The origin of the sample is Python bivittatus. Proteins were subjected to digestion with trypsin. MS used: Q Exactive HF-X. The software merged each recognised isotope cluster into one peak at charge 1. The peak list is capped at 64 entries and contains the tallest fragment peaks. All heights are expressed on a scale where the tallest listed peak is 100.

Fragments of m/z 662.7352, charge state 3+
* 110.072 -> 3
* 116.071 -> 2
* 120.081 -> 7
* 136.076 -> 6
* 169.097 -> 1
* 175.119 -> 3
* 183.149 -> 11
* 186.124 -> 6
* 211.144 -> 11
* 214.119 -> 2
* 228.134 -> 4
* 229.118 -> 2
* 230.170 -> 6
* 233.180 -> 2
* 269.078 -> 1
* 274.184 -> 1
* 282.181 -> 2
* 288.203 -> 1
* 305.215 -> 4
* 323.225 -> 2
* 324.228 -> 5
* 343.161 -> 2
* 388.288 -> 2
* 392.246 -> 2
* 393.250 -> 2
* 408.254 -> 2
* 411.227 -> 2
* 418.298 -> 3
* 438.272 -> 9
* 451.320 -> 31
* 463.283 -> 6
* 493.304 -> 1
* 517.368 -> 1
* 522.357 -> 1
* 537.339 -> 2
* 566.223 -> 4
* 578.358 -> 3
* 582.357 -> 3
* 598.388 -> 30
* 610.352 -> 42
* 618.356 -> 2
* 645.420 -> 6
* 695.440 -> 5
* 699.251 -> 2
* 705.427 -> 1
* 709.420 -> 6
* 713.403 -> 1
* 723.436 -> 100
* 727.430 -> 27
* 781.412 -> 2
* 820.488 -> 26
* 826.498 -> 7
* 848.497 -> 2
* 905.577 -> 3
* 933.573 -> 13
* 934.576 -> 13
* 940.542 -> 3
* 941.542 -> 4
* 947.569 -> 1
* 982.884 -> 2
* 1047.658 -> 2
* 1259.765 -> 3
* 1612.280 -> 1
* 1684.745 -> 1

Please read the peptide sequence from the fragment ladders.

For precursor m/z 662.7352 and charge 3+: neutral mass 1985.184 Da.

y series, read from the C-terminus, beginning at water plus a proton (19.018):
y1 451.320: +432.302 = K(+304.21)
y2 598.388: +147.068 = F
y3 727.430: +129.042 = E
y4 826.498: +99.068 = V
y5 940.542: +114.044 = N
Whole peptide (MH+) minus the last y ion: 1045.65 = a gap, left open

b ions: N-terminus first, starting mass one proton (1.007):
b1 392.246: +391.239 = S with the terminal +304.21
b2 463.283: +71.037 = A
b3 610.352: +147.069 = F
b4 723.436: +113.084 = L/I
b5 820.488: +97.052 = P
b6 933.573: +113.085 = L/I
b? 1259.765: +326.192 = a gap, left open
Delta (MH+ - H2O - last b): 708.42 = a gap, left open

The complement of y 940.542 lies 113.08 from b 933.573: L/I

(tmtpro)-SAFLPLLNVEFK(tmtpro) matches; calculated mass 1985.185 Da. Note that the steps do not separate L from I.

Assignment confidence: confident, 99%
Peak labels: 451.32 y1; 598.39 y2; 727.43 y3; 826.50 y4; 940.54 y5; 392.25 b1; 463.28 b2; 610.35 b3; 723.44 b4; 820.49 b5; 933.57 b6; 1259.77 b9; 709.42 y3-H2O; 705.43 b4-H2O; 582.36 a3; 695.44 a4; 905.58 a6; 183.15 internal LP-CO; 186.12 internal NV-CO; 211.14 internal LP; 214.12 internal NV; 228.13 internal LN; 229.12 internal VE; 324.23 internal LPL; 343.16 internal NVE; 438.27 internal PLLN; 537.34 internal PLLNV; 120.08 Imm-F; 305.22 tag ion; 934.58 b6 M+1